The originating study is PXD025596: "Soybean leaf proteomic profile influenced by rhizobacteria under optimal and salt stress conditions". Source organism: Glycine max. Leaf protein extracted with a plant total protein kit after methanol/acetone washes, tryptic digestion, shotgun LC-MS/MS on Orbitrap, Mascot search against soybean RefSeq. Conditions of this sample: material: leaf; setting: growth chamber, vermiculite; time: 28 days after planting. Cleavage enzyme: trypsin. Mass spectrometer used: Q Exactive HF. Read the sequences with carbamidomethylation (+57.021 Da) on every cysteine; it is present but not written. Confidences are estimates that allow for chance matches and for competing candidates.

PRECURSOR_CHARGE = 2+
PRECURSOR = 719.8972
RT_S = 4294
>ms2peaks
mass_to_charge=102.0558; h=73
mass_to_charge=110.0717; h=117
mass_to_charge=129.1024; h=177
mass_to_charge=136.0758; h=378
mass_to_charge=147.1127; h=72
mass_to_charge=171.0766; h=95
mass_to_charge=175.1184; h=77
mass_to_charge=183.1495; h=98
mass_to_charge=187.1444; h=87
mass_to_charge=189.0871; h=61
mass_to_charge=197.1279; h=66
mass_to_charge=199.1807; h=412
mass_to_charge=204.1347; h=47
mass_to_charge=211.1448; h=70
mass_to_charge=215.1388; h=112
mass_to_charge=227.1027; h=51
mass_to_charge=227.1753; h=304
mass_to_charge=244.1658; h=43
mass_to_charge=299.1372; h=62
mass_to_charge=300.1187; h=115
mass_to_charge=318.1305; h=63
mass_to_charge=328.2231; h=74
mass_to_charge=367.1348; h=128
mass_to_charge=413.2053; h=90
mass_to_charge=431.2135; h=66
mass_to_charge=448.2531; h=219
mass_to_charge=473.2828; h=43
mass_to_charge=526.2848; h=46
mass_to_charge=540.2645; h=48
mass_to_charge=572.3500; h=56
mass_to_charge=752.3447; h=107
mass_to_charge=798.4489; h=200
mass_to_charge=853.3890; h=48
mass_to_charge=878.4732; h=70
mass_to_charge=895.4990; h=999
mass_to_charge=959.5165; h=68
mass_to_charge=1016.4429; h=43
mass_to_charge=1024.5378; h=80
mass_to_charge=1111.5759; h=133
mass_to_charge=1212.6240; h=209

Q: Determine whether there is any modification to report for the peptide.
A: Nope.

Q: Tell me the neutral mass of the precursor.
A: 1437.780 Da, which is the difference m/z − 1.00728 multiplied by 2.

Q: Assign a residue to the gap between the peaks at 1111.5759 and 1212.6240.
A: The spacing of 101.0481 matches threonine (T), whose residue mass is 101.0477.

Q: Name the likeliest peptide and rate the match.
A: ILTSEPPEVVQAR (confident)

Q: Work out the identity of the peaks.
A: 175.1184 y1; 473.2828 y4; 572.3500 y5; 798.4489 y7; 895.4990 y8; 448.2531 y8++; 1024.5378 y9; 1111.5759 y10; 1212.6240 y11; 227.1753 b2; 328.2231 b3; 878.4732 y8-NH3; 526.2848 b5-H2O; 199.1807 a2; 171.0766 int. TS-H2O; 187.1444 int. LT-CO; 189.0871 int. TS; 197.1279 int. LT-H2O; 215.1388 int. LT; 227.1027 int. EP; 300.1187 int. TSE-H2O; 318.1305 int. TSE; 431.2135 int. LTSE; 102.0558 E immonium

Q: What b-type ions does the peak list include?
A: b2 and b3.